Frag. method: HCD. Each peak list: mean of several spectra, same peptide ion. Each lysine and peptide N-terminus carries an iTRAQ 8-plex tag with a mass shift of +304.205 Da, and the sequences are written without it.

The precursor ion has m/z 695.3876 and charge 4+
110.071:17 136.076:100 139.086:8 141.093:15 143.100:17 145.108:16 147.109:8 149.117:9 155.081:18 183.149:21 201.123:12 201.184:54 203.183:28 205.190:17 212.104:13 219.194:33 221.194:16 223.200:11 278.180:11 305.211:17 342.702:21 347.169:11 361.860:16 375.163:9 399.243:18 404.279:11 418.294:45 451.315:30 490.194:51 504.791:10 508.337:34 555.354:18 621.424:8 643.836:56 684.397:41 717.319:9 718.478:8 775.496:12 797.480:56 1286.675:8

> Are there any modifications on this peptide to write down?
None to report.

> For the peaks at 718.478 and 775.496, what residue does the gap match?
The observed gap, 57.018, agrees with the residue mass of glycine (G), 57.021.

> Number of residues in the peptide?
20 residues long.

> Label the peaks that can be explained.
451.315: y1 +K, 508.337: y2 +G, 621.424: y3 +I, 718.478: y4 +P, 775.496: y5 +G, 418.294: b1 +I, 555.354: b2 +H, 278.180: b2(2+), 684.397: b3 +E, 342.702: b3(2+), 797.480: b4 +L, 399.243: b4(2+), 504.791: b7(2+) +PGG, 1286.675: b9 +YD, 643.836: b9(2+), 155.081: internal-PG, 212.104: internal-PGG, 375.163: internal-PGGY, 490.194: internal-PGGYD, 110.071: H immonium, 136.076: Y immonium, 305.211: intact tag

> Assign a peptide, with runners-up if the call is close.
* IHELPGGYDINYVIDGPIGK (very high, 99%)

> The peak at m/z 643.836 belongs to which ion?
It is b9(2+) at m/z 643.836: the first 9 residues (IHELPGGYD), charge 2+.

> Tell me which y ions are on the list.
y1, y2, y3, y4 and y5.

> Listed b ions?
b1, b2, b3, b4, b7 and b9.